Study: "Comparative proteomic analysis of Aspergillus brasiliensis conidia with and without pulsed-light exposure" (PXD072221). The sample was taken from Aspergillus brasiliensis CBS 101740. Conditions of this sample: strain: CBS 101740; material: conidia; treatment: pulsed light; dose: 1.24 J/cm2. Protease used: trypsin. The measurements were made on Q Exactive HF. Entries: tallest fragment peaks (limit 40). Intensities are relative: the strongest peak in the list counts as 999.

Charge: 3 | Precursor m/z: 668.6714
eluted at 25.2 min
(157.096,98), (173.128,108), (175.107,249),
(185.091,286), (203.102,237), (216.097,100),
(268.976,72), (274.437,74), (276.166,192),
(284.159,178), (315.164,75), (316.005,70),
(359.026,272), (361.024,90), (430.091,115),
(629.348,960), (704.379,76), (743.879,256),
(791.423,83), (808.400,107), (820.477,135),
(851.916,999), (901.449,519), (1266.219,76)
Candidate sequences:
1) TTVSENDPNRVSVVTETR [0.90]
PTMs: none | Chemical formula: C81H138N26O33 | Precursor error: +0.2 ppm | From protein: Alpha-mannosidase (ASPBRDRAFT_115517, A0A1L9UVH3) | Position in protein: 796-813 | Protein's organism: Aspergillus brasiliensis | Neutral mass: 2002.992 Da | Residues the ladder does not order: N6-D7, P8-V11, S12-E16, T17-R18
Ions assigned: y2 at 276.166; y7 at 791.423; y11++ at 629.348; y13++ at 743.879; y14++ at 808.400; y15++ at 851.916; y16++ at 901.449; b2 at 203.102; b2-H2O at 185.091; b3-H2O at 284.159; a2 at 175.107